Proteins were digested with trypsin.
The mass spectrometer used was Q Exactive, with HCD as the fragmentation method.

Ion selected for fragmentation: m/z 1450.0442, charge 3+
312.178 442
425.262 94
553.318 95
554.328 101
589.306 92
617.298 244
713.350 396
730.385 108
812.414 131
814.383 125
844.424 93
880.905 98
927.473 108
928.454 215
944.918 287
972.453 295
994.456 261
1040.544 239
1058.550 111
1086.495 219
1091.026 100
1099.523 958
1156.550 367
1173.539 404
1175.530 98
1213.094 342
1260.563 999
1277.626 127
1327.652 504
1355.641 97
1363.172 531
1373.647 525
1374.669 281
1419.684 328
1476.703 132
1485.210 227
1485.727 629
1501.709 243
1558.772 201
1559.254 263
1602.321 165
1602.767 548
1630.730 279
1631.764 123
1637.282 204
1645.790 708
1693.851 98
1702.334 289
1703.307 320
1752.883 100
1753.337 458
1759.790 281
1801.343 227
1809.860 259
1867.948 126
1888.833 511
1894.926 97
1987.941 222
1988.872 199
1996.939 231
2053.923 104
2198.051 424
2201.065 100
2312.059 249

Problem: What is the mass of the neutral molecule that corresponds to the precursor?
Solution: 4347.111 Da [(m/z − 1.00728) × 3].

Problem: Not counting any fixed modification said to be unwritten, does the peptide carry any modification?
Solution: Reportable modification: yes; carbamidomethylation on C32 and carbamidomethylation on C34.

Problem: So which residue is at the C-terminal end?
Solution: Residue: arginine (R).

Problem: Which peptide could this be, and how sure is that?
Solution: LLMSDGLNTLSSFMLATQLNPLVEEEQLSSNC(cam)VC(cam)QIHR (almost certain)

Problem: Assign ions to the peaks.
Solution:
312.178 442 y2
425.262 94 y3
553.318 95 y4
554.328 101 ?
589.306 92 a6
617.298 244 b6
713.350 396 y5
730.385 108 b7
812.414 131 y6
814.383 125 ?
844.424 93 b8
880.905 98 ?
927.473 108 b9-H2O
928.454 215 b9-NH3
944.918 287 y15++
972.453 295 y7
994.456 261 y16++
1040.544 239 b10-H2O
1058.550 111 b10
1086.495 219 y8
1091.026 100 y18-NH3++
1099.523 958 y18++
1156.550 367 y19++
1173.539 404 y9
1175.530 98 ?
1213.094 342 y20++
1260.563 999 y10
1277.626 127 ?
1327.652 504 y22++
1355.641 97 y11-H2O
1363.172 531 y23++
1373.647 525 y11
1374.669 281 ?
1419.684 328 y24++
1476.703 132 y25-NH3++
1485.210 227 y25++
1485.727 629 ?
1501.709 243 y12
1558.772 201 y26++
1559.254 263 ?
1602.321 165 ?
1602.767 548 ?
1630.730 279 y13
1631.764 123 ?
1637.282 204 y28-NH3++
1645.790 708 y28++
1693.851 98 ?
1702.334 289 y29++
1703.307 320 ?
1752.883 100 y30++
1753.337 458 ?
1759.790 281 y14
1801.343 227 y31-NH3++
1809.860 259 y31++
1867.948 126 ?
1888.833 511 y15
1894.926 97 y33++
1987.941 222 ?
1988.872 199 ?
1996.939 231 ?
2053.923 104 ?
2198.051 424 y18
2201.065 100 ?
2312.059 249 y19